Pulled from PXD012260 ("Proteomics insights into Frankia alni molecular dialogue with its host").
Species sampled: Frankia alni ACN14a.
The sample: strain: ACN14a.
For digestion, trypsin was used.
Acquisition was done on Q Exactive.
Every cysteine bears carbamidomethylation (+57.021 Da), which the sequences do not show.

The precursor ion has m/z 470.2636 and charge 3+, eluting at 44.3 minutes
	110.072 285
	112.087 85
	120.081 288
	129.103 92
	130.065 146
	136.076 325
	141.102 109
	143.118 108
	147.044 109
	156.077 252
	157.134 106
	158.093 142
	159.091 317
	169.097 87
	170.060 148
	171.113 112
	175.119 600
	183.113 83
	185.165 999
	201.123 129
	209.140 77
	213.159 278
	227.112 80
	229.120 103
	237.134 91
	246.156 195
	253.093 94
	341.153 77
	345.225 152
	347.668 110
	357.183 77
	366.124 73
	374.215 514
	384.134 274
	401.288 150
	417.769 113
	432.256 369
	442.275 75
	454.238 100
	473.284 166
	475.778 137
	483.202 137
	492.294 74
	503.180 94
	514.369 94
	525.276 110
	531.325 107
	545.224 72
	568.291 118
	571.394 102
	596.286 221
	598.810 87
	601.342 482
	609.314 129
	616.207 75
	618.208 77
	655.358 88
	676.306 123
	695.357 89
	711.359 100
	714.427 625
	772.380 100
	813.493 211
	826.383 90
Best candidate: VLMDHVLGAVGAAR (secure)
Modifications: none
Molecular formula: C61H105N19O17S
Intensity explained: 55%
Measured neutral mass: 1407.769 Da
Fragment ions:
	110.072 285 <imm(H)>
	112.087 85 <imm(R-NH3)>
	120.081 288 <?>
	129.103 92 <?>
	130.065 146 <?>
	136.076 325 <?>
	141.102 109 <?>
	143.118 108 <int(LG-CO)>
	147.044 109 <?>
	156.077 252 <?>
	157.134 106 <?>
	158.093 142 <y1-NH3>
	159.091 317 <?>
	169.097 87 <?>
	170.060 148 <?>
	171.113 112 <int(LG)>
	175.119 600 <y1>
	183.113 83 <?>
	185.165 999 <a2>
	201.123 129 <?>
	209.140 77 <int(HV-CO)>
	213.159 278 <b2>
	227.112 80 <?>
	229.120 103 <?>
	237.134 91 <int(HV)>
	246.156 195 <y2>
	253.093 94 <int(DH)>
	341.153 77 <?>
	345.225 152 <?>
	347.668 110 <?>
	357.183 77 <?>
	366.124 73 <?>
	374.215 514 <y4>
	384.134 274 <int(MDH)>
	401.288 150 <?>
	417.769 113 <?>
	432.256 369 <?>
	442.275 75 <?>
	454.238 100 <?>
	473.284 166 <y5>
	475.778 137 <y10²⁺>
	483.202 137 <int(MDHV)>
	492.294 74 <?>
	503.180 94 <?>
	514.369 94 <?>
	525.276 110 <?>
	531.325 107 <?>
	545.224 72 <?>
	568.291 118 <a5>
	571.394 102 <?>
	596.286 221 <b5>
	598.810 87 <y12²⁺>
	601.342 482 <y7>
	609.314 129 <?>
	616.207 75 <?>
	618.208 77 <?>
	655.358 88 <y13²⁺>
	676.306 123 <?>
	695.357 89 <b6>
	711.359 100 <?>
	714.427 625 <y8>
	772.380 100 <?>
	813.493 211 <y9>
	826.383 90 <?>